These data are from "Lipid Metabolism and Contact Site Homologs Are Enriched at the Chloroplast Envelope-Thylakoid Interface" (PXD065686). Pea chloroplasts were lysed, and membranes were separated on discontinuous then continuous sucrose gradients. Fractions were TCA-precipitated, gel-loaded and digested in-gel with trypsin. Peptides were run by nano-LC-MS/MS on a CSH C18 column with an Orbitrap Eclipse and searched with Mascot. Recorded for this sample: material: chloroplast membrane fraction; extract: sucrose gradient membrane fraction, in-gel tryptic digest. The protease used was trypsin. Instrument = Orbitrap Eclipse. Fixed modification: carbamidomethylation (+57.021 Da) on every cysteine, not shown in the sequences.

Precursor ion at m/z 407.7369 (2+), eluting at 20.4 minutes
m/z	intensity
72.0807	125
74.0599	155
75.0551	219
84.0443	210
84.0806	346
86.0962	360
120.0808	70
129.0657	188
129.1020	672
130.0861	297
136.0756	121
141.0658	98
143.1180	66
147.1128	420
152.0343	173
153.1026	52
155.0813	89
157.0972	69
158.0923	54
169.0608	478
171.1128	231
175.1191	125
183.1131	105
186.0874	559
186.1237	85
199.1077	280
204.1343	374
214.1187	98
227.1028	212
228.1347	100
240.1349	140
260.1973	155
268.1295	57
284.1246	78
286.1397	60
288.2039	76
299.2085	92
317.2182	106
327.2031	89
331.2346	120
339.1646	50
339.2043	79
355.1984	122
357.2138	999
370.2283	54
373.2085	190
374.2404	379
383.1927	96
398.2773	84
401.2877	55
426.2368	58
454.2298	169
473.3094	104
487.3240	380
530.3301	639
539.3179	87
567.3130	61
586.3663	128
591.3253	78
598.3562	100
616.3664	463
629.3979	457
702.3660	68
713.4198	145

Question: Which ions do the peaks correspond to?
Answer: Imm-V (72.0807) | a1 (74.0599) | Imm-E-H2O (84.0443) | Imm-K-NH3 (84.0806) | Imm-L/I (86.0962) | y1-H2O (129.1020) | y1-NH3 (130.0861) | y1 (147.1128) | a2 (171.1128) | b2 (199.1077) | internal GVA (228.1347) | y2 (260.1973) | internal EGV-H2O (268.1295) | internal PEG (284.1246) | internal EGV (286.1397) | y3 (331.2346) | y7++ (357.2138) | internal PEGV (383.1927) | internal PEGVA (454.2298) | y5 (487.3240) | internal PEGVAL (567.3130) | y6-H2O (598.3562) | y6 (616.3664) | y7 (713.4198)

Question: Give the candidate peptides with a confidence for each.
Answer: {"TPEGVALK": "firm"}
Apparently also in the isolation window: GQVGVGLGK/2 at m/z 407.74, with b2 (186.0874) | y2 (204.1343) | y3 (317.2182) | y4 (374.2404) | y5 (473.3094) | y6 (530.3301) | y7 (629.3979)